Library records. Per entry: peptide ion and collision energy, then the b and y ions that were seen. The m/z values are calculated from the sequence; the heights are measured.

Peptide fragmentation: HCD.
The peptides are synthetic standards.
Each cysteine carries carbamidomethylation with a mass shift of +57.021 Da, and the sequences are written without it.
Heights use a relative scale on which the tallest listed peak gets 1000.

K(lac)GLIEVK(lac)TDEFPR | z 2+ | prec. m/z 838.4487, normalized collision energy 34
	[175.119, 104] [y1]
	[258.145, 416] [b2]
	[272.172, 128] [y2]
	[371.229, 1000] [b3]
	[419.240, 125] [y3]
	[484.313, 56] [b4]
	[548.283, 196] [y4]
	[613.356, 32] [b5]
	[663.310, 68] [y5]
	[712.424, 11] [b6]
	[764.357, 210] [y6]
	[964.473, 450] [y7]
	[1063.542, 448] [y8]
	[1192.584, 789] [y9]
	[1305.668, 397] [y10]
	[1418.753, 104] [y11]
	[1475.774, 151] [y12]

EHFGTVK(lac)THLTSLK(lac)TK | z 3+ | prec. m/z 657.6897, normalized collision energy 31
	[147.113, 810] [y1]
	[248.160, 259] [y2]
	[267.109, 1000] [b2]
	[281.184, 24] [y4++]
	[414.177, 133] [b3]
	[448.277, 95] [y3]
	[486.743, 188] [b8++]
	[500.295, 85] [y8++]
	[550.819, 120] [y9++]
	[555.272, 97] [b9++]
	[561.361, 21] [y4]
	[648.393, 27] [y5]
	[650.877, 119] [y10++]
	[671.315, 80] [b6]
	[700.411, 30] [y11++]
	[705.854, 11] [b12++]
	[749.440, 123] [y6]
	[750.935, 35] [y12++]
	[779.446, 384] [y13++]
	[852.980, 428] [y14++]
	[862.524, 158] [y7]
	[871.431, 146] [b7]
	[999.583, 119] [y8]
	[1100.631, 88] [y9]
	[1300.747, 17] [y10]

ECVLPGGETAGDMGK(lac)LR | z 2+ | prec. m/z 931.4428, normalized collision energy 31
	[175.119, 134] [y1]
	[288.203, 34] [y2]
	[460.237, 3] [y8++]
	[502.233, 1] [b4]
	[545.341, 32] [y4]
	[632.304, 1] [y12++]
	[656.307, 5] [b6]
	[676.381, 212] [y5]
	[680.830, 302] [y13++]
	[713.329, 7] [b7]
	[737.372, 66] [y14++]
	[791.408, 11] [y6]
	[848.429, 96] [y7]
	[866.921, 1] [y16++]
	[919.467, 72] [y8]
	[1020.514, 127] [y9]
	[1071.478, 1] [b11]
	[1149.557, 37] [y10]
	[1186.505, 2] [b12]
	[1206.578, 51] [y11]
	[1263.600, 92] [y12]
	[1360.653, 1000] [y13]
	[1374.566, 3] [b14]
	[1473.737, 47] [y14]

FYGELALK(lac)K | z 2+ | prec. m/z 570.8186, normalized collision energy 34
	[147.113, 84] [y1]
	[311.139, 190] [b2]
	[347.229, 465] [y2]
	[368.160, 101] [b3]
	[460.313, 211] [y3]
	[497.203, 19] [b4]
	[531.350, 266] [y4]
	[644.434, 228] [y5]
	[773.477, 74] [y6]
	[830.498, 1000] [y7]
	[993.562, 220] [y8]

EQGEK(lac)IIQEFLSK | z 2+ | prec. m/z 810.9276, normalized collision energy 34
	[147.113, 210] [y1]
	[234.145, 443] [y2]
	[258.108, 307] [b2]
	[315.130, 121] [b3]
	[347.229, 299] [y3]
	[494.297, 468] [y4]
	[623.340, 336] [y5]
	[644.289, 53] [b5]
	[751.398, 486] [y6]
	[757.373, 87] [b6]
	[864.483, 1000] [y7]
	[870.457, 45] [b7]
	[977.567, 667] [y8]
	[1177.683, 318] [y9]
	[1363.747, 420] [y11]

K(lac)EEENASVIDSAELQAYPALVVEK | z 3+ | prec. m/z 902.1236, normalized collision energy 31
	[147.113, 243] [y1]
	[276.155, 226] [y2]
	[330.166, 111] [b2]
	[375.224, 141] [y3]
	[378.237, 91] [y7++]
	[430.685, 120] [b7++]
	[459.209, 201] [b3]
	[459.768, 118] [y8++]
	[474.292, 277] [y4]
	[480.219, 49] [b8++]
	[536.761, 282] [b9++]
	[702.294, 50] [b5]
	[755.466, 807] [y7]
	[773.331, 173] [b6]
	[860.363, 264] [b7]
	[893.921, 103] [b16++]
	[918.529, 831] [y8]
	[959.432, 509] [b8]
	[989.567, 1000] [y9]
	[1117.625, 137] [y10]
	[1187.543, 69] [b10]
	[1230.709, 135] [y11]
	[1359.752, 149] [y12]
	[1474.654, 25] [b13]

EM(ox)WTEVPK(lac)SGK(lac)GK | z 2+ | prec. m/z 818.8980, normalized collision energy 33
	[147.113, 86] [y1]
	[204.134, 53] [y2]
	[277.085, 195] [b2]
	[404.250, 40] [y3]
	[461.272, 89] [y4]
	[463.165, 29] [b3]
	[548.304, 163] [y5]
	[748.420, 96] [y6]
	[792.323, 19] [b6]
	[845.473, 1000] [y7]
	[944.541, 170] [y8]
	[1073.584, 113] [y9]
	[1174.631, 92] [y10]
	[1360.711, 65] [y11]

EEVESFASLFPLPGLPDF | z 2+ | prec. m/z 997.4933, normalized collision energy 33
	[259.092, 117] [b2]
	[281.113, 141] [y2]
	[358.161, 78] [b3]
	[378.166, 1000] [y3]
	[487.203, 38] [b4]
	[491.250, 53] [y4]
	[574.235, 38] [b5]
	[645.324, 400] [y6]
	[721.304, 30] [b6]
	[855.461, 51] [y8]
	[992.457, 22] [b9]
	[1002.529, 45] [y9]
	[1139.526, 28] [b10]

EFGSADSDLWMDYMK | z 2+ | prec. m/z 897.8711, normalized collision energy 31
	[147.113, 813] [y1]
	[277.118, 351] [b2]
	[278.153, 357] [y2]
	[421.172, 40] [b4]
	[441.217, 716] [y3]
	[556.244, 622] [y4]
	[687.284, 722] [y5]
	[809.295, 10] [b8]
	[873.363, 1000] [y6]
	[922.379, 112] [b9]
	[986.447, 434] [y7]
	[1101.474, 309] [y8]
	[1188.506, 225] [y9]
	[1239.499, 31] [b11]
	[1303.533, 582] [y10]
	[1354.526, 9] [b12]
	[1518.624, 249] [y13]

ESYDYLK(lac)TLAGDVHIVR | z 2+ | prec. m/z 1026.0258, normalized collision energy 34
	[175.119, 262] [y1]
	[217.082, 71] [b2]
	[274.187, 110] [y2]
	[387.271, 106] [y3]
	[495.172, 195] [b4]
	[524.330, 159] [y4]
	[623.399, 547] [y5]
	[640.870, 24] [y11++]
	[658.235, 84] [b5]
	[738.426, 82] [y6]
	[771.320, 35] [b6]
	[795.447, 517] [y7]
	[866.484, 647] [y8]
	[979.568, 511] [y9]
	[1080.616, 1000] [y10]
	[1280.732, 727] [y11]
	[1393.816, 367] [y12]
	[1556.880, 104] [y13]
	[1671.906, 40] [y14]

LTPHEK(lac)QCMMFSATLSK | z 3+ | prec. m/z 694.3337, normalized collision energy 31
	[147.113, 149] [y1]
	[215.139, 582] [b2]
	[234.145, 383] [y2]
	[347.229, 249] [y3]
	[377.211, 65] [y7++]
	[442.731, 15] [y8++]
	[448.277, 194] [y4]
	[449.251, 154] [b4]
	[453.738, 147] [b7++]
	[508.251, 5] [y9++]
	[519.314, 221] [y5]
	[533.753, 37] [b8++]
	[578.293, 65] [b5]
	[606.346, 688] [y6]
	[753.414, 1000] [y7]
	[778.409, 123] [b6]
	[781.844, 7] [b12++]
	[816.875, 3] [y13++]
	[867.886, 5] [b14++]
	[884.455, 716] [y8]
	[885.405, 1] [y14++]
	[906.468, 190] [b7]
	[967.944, 9] [b16++]
	[1015.495, 265] [y9]
	[1562.680, 4] [b12]

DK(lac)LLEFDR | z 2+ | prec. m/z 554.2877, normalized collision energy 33
	[175.119, 314] [y1]
	[290.146, 31] [y2]
	[316.150, 580] [b2]
	[429.234, 217] [b3]
	[437.214, 167] [y3]
	[566.257, 370] [y4]
	[679.341, 771] [y5]
	[792.425, 1000] [y6]

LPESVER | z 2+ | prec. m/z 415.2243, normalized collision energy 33
	[175.119, 235] [y1]
	[211.144, 49] [b2]
	[304.162, 54] [y2]
	[340.187, 10] [b3]
	[358.682, 748] [y6++]
	[403.230, 67] [y3]
	[490.262, 929] [y4]
	[619.305, 1000] [y5]
	[716.357, 554] [y6]

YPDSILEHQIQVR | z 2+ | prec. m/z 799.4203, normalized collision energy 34
	[175.119, 370] [y1]
	[261.123, 107] [b2]
	[274.187, 63] [y2]
	[376.150, 115] [b3]
	[390.727, 91] [y6++]
	[402.246, 171] [y3]
	[463.182, 172] [b4]
	[478.230, 32] [b8++]
	[511.791, 72] [y8++]
	[515.330, 243] [y4]
	[568.333, 55] [y9++]
	[576.266, 84] [b5]
	[611.849, 152] [y10++]
	[643.389, 322] [y5]
	[669.362, 74] [y11++]
	[689.350, 30] [b6]
	[717.889, 344] [y12++]
	[780.448, 852] [y6]
	[909.490, 769] [y7]
	[955.452, 31] [b8]
	[1022.574, 1000] [y8]
	[1135.658, 214] [y9]
	[1196.595, 29] [b10]
	[1222.690, 236] [y10]
	[1337.717, 334] [y11]
	[1434.770, 85] [y12]